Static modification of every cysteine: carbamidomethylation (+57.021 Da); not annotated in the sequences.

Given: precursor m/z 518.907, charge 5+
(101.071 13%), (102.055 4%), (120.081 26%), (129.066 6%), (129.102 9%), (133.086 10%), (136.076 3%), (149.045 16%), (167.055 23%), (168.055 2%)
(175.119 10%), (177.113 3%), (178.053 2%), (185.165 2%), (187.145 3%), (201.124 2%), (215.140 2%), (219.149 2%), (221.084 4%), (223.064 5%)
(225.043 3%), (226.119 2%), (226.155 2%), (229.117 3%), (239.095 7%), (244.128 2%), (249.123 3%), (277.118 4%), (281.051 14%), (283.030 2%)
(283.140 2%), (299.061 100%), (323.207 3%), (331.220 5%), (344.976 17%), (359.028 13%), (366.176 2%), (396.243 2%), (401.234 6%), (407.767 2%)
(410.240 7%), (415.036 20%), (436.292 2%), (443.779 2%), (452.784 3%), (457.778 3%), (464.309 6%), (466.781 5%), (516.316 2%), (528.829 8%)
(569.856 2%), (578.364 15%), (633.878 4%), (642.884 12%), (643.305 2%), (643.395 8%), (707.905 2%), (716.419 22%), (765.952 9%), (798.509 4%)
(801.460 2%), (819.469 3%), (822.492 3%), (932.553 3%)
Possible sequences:
  GAPPKIPGGATLVFEVELLKIERR: 99%
Modified residues: none; Chemical formula: C119H200N32O32; Calculated monoisotopic mass: 2589.5006 Da; Intensity explained: 34%; Bonds covered: 12 of 23; Order not fixed by the main ion series: G1-A2, P4-T11, L19-E22
Matched peaks:
a2 101.071
imm E 102.055
imm F 120.081
b2 129.066
y1 175.119
b3 226.119
PGGA internal 283.140
PPK internal 323.207
y2 331.220
y6²⁺ 407.767
PPKI internal 436.292
y7²⁺ 464.309
y8²⁺ 528.829
y9-NH3²⁺ 569.856
y9²⁺ 578.364
y10-H2O²⁺ 633.878
y10²⁺ 642.884
b7-H2O 643.395
y11-NH3²⁺ 707.905
y11²⁺ 716.419
y12²⁺ 765.952
y13²⁺ 822.492

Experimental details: Sample source (organism): Homo sapiens. Sample conditions: material: peripheral blood mononuclear cells; treatment: inflammatory stimulation; extract: cytoplasmic protein fraction; method: Q Exactive, shotgun LC-MS/MS. The protease used was trypsin. Fragmentation method: HCD.